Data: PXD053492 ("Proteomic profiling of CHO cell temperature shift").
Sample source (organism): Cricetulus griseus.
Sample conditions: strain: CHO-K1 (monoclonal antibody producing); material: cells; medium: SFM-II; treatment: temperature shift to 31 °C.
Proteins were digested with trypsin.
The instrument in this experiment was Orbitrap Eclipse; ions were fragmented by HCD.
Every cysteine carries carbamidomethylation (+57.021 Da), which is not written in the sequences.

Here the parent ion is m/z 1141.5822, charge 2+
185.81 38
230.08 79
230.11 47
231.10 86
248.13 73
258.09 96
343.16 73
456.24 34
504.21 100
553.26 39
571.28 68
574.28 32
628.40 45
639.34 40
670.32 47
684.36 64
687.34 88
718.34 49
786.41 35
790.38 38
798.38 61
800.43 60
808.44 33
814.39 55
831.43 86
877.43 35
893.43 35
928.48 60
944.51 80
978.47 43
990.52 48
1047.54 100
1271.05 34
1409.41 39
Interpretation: DNIIDLFLYQPQYLNAIQT (confidence 99%)
Modified residues: none | Theoretical neutral mass: 2281.1630 Da | Error: -5.8 ppm | Explained intensity: 43% | Cleavages seen: 9 of 18 | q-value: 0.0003 | Observed mass: 2281.150 Da
Identified fragments:
248.13	y2
1047.54	y9
230.08	b2
343.16	b3
456.24	b4
571.28	b5
684.36	b6
831.43	b7
944.51	b8
230.11	y2-H2O
231.10	y2-NH3
553.26	b5-H2O